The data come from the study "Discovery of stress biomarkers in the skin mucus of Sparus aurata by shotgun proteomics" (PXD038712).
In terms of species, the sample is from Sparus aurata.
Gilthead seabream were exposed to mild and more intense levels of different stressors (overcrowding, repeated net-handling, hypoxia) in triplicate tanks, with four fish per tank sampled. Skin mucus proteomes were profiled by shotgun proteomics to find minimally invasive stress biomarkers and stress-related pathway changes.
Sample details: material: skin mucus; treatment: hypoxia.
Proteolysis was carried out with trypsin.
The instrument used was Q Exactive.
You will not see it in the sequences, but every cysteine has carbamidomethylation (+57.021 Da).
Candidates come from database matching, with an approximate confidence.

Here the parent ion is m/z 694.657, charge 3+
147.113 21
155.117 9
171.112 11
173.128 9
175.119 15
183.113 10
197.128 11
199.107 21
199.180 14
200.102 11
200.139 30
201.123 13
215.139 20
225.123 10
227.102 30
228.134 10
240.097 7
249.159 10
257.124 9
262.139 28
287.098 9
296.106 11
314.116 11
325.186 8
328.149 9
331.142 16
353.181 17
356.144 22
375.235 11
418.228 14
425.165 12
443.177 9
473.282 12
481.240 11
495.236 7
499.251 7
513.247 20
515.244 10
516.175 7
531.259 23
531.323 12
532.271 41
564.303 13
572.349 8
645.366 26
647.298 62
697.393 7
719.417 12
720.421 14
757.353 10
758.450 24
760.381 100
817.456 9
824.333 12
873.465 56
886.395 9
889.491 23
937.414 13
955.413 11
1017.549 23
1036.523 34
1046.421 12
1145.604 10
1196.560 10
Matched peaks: 147.11 y1, 262.14 y2, 418.23 y4, 532.27 y5, 647.30 y6, 760.38 y7, 873.47 y8, 1036.52 y9, 1196.56 y10, 200.10 b2, 331.14 b3, 531.26 b5, 757.35 b7, 886.40 b8, 1046.42 b9, 515.24 y5-NH3, 314.12 b3-NH3, 513.25 b5-H2O, 173.13 int LS-CO, 183.11 int LS-H2O, 199.11 int PE-CO, 201.12 int LS, 227.10 int PE, 287.10 int DNG, 356.14 int PEE, 443.18 int SPEE, 516.18 int PEEC
Rank 1: QAMLSPEECYILDNGVDK, confident, 99%
PTMs: only the fixed ones; Calculated monoisotopic mass: 2080.9445 Da; Explained intensity: 56%; Species: Sparus aurata; Observed mass: 2080.949 Da